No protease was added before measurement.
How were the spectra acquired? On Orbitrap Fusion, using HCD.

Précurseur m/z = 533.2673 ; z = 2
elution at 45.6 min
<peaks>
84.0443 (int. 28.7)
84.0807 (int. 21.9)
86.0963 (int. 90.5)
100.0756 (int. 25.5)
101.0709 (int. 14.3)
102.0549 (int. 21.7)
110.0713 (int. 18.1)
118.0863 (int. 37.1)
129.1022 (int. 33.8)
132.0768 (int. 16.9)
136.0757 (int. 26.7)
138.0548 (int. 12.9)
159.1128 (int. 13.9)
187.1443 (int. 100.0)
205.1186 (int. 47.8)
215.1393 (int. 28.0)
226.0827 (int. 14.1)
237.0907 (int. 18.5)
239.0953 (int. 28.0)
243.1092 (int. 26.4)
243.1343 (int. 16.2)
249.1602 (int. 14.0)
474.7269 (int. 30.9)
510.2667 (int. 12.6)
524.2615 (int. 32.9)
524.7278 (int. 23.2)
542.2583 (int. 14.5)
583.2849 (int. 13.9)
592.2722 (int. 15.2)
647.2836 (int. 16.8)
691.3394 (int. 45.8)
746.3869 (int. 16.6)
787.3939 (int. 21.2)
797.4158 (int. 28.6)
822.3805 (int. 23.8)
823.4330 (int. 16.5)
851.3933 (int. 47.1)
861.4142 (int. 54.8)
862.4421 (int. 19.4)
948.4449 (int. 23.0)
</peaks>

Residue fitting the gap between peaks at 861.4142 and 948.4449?
Gap: 87.0307 | Match: serine (S) | Residue mass: 87.0320

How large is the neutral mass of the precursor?
It is 1064.520 Da, since (m/z − 1.00728) × 2 gives that value.

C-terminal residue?
That is valine (V).

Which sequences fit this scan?
TLDRM(ox)LDSV [0.90] / TIM(ox)RLDDSV [0.05]
More than one peptide fits the precursor and some of the fragments.

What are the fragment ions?
a2 187.1443, immonium L/I 86.0963, b7 861.4142, y2 205.1186, y7 851.3933, y1 118.0863, precursor-H2O^2 524.2615, b8^2 474.7269, b7-CH4SO 797.4158, b2 215.1393, y1-H2O 100.0756, b8 948.4449, y7-CH4SO 787.3939, b6 746.3869

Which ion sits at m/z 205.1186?
m/z 205.1186 is identified as y2, representing the last 2 residues (SV), charge 1+.

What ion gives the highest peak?
mz=187.1443; ion=a2; description=the first 2 residues (TL), charge 1+, minus CO